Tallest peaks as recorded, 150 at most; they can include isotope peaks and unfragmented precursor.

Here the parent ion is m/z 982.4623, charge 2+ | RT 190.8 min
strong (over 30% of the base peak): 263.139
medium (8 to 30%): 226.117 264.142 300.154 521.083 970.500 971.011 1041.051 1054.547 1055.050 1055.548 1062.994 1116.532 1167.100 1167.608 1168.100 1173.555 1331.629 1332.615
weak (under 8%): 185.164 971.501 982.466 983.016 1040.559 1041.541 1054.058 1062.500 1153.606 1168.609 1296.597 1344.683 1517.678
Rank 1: ADLFWGTGPEAGELAGNMK (90%)
Modifications: none
Chemical formula: C87H130N22O28S
Monoisotopic mass: 1962.9146 Da
Precursor error: -2.3 ppm
Matched intensity: 17%
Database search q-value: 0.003
From protein: Membrane-bound lytic murein transglycosylase A (PP_4971, Q88D56)
Position in protein: 352-370
Organism: Pseudomonas putida
Precursor neutral mass: 1962.910 Da
Residues the ladder does not order: A1-L3, G6-T7, P9-K19
Peak annotations: y11+ = 1116.532, y12+ +G = 1173.555, y14+ +GT = 1331.629, y15+ +W = 1517.678, b3+ +ADL = 300.154, p++ = 982.466

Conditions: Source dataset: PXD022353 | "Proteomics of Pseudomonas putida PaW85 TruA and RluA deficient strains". The sample is from Pseudomonas putida KT2440. The proteins had been digested by trypsin. The peptides were measured on LTQ Orbitrap XL.